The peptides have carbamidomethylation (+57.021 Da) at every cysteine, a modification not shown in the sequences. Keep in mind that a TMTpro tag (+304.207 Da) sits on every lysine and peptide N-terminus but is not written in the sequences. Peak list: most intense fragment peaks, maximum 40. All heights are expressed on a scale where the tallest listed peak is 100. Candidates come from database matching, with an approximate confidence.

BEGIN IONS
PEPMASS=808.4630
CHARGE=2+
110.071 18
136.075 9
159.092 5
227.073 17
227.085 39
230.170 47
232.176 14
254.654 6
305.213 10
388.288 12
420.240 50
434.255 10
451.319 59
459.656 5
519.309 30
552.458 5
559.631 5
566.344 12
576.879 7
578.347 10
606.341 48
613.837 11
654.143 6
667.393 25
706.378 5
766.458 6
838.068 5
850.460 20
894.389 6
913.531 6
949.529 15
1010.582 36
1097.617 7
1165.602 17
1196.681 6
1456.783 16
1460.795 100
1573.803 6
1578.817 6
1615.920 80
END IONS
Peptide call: DVSPFVTDK, probability 99%
Theoretical neutral mass: 1614.9114 Da
Precursor mass error: +0.0 ppm
Matched intensity: 55%
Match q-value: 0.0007
Observed mass: 1614.911 Da
Residues the ladder does not order: none
Ions assigned:
ion	m/z
intact tag	305.213
b1	420.240
y1	451.319
b2	519.309
y2	566.344
a3	578.347
b3	606.341
y3	667.393
y4	766.458
b5	850.460
y5	913.531
b6	949.529
y6	1010.582
y7	1097.617
b8	1165.602
y8	1196.681
prec	1615.920

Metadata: For digestion, trypsin was used. Measurements were performed with Orbitrap Exploris 480 as the instrument. Charge deconvolution was applied to those fragments whose charge was readable.